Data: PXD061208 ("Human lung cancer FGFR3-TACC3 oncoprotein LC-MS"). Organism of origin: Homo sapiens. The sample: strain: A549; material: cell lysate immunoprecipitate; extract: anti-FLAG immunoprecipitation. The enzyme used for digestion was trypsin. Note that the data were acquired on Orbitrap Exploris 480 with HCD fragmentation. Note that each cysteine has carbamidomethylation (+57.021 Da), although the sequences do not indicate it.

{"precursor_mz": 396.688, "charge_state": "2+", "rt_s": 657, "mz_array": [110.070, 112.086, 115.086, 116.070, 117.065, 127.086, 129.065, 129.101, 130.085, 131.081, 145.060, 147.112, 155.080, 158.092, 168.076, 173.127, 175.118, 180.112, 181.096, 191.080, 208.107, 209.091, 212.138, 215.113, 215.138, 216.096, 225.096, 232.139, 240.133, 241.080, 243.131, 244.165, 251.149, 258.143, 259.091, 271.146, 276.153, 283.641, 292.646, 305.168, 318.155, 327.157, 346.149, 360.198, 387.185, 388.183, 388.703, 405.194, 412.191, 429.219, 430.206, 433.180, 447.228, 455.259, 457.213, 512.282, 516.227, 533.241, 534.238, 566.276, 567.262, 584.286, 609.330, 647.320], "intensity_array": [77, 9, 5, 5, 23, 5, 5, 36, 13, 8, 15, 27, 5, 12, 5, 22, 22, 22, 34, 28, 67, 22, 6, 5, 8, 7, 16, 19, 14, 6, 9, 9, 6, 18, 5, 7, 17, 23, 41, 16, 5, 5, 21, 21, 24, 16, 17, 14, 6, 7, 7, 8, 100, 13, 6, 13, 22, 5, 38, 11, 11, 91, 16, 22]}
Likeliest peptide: (+42.01)-M(+15.99)RSAGGR
Assignment confidence: probable, 85%
Modified residues: acetylation on the N-terminus and oxidation on M1; Bonds covered: 4 of 6; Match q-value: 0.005; From protein: Isoform 3 of Serpin A9 (SERPINA9, Q86WD7-3); Location: 1-7; Taxon: Homo sapiens; Precursor neutral mass: 791.361 Da; Stretches of unproven order: M1-R2, A4-G5
Annotated peaks: 112.086 immonium R-17 | 158.092 y1-17 | 175.118 y1 | 215.113 y2-17 | 216.096 internal-SAG | 232.139 y2 | 318.155 a2 | 346.149 b2 | 360.198 y4 | 388.183 prec-17^2+ | 405.194 a3 | 429.219 y5-18 | 430.206 y5-17 | 433.180 b3 | 447.228 y5
Apparently also in the isolation window: GSLEEEK, 2+, precursor 396.19. Ions: 145.060 b2 | 147.112 y1 | 258.143 b3 | 276.153 y2 | 387.185 b4 | 516.227 b5 | 534.238 y4 | 647.320 y5